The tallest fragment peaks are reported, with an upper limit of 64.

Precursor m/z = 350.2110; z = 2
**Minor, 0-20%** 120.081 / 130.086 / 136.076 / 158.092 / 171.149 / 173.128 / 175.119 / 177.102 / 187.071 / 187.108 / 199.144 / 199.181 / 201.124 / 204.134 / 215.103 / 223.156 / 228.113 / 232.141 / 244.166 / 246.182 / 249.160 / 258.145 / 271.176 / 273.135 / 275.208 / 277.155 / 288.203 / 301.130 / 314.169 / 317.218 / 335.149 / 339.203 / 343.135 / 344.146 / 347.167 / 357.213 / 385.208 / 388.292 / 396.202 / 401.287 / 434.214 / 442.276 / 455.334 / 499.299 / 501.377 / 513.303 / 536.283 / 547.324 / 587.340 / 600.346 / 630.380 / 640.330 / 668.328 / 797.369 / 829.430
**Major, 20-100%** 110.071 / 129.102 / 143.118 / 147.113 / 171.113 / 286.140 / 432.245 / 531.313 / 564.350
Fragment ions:
  175.119 y1
  288.203 y2
  442.276 y4
  499.299 y5
  600.346 y6
  201.124 b2
  258.145 b3
  158.092 y1-17
  271.176 y2-17
  173.128 a2
Putative IDs:
- VTGPGLR | 0.90
Theoretical neutral mass: 698.4075 Da | Precursor mass error: -0.1 ppm | Intensity explained: 7% | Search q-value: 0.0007 | Order not fixed by the main ion series: P4-G5

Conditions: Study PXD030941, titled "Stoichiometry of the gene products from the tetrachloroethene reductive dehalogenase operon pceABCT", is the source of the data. The protein sample was treated with trypsin for digestion. Measurements were performed with Orbitrap Exploris 480 as the instrument.